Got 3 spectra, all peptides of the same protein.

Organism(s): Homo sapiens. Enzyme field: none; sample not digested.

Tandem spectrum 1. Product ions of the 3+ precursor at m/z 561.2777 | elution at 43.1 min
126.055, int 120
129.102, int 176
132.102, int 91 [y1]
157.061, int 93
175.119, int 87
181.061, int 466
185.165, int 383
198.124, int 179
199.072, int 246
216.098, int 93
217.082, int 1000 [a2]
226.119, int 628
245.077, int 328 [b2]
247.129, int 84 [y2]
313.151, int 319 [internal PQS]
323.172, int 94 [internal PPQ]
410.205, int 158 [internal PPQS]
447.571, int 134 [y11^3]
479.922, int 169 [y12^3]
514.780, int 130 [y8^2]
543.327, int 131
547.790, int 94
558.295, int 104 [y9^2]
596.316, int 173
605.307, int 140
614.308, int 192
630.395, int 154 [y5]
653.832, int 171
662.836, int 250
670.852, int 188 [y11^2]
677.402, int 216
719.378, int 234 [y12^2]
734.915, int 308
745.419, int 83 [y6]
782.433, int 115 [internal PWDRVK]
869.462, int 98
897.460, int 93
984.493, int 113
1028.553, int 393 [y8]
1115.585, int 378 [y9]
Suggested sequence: DEPPQSPWDRVKDL, very strong, 99%

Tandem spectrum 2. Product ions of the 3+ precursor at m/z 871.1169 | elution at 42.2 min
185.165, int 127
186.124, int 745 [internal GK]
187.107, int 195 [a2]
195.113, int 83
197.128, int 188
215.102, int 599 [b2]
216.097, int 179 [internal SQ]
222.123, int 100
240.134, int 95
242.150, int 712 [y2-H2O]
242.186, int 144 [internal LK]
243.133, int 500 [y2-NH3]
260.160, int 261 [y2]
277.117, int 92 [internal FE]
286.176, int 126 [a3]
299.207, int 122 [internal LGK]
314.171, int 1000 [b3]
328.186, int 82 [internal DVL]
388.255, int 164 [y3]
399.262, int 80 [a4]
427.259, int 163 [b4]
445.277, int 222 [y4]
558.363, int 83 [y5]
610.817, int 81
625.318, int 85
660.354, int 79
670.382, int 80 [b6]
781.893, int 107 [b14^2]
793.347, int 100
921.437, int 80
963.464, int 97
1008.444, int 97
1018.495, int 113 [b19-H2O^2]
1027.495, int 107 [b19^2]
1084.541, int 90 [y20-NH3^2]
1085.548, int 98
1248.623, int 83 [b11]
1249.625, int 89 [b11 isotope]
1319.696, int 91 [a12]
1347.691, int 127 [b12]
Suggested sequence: VDVLKDSGRDYVSQFEGSALGKQL, very strong, 99%

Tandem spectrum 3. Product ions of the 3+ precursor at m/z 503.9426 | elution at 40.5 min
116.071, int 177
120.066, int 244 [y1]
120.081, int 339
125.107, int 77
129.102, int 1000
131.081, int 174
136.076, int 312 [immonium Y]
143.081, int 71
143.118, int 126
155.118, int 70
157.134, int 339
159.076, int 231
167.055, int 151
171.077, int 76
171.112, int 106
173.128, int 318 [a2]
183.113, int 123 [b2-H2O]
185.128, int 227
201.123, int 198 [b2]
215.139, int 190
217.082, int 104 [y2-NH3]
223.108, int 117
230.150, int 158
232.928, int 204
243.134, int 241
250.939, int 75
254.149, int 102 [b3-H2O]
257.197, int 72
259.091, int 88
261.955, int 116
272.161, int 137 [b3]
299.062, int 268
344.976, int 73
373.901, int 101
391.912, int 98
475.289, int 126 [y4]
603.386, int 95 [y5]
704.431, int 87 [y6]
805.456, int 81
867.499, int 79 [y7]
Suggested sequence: LSALEEYTKKLNT, very strong, 99%

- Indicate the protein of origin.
  Apolipoprotein A-I (APOA1, P02647).

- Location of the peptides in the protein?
  DEPPQSPWDRVKDL (25-38), VDVLKDSGRDYVSQFEGSALGKQL (43-66), LSALEEYTKKLNT (254-266).

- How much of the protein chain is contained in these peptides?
  51 of 267 residues covered (19%).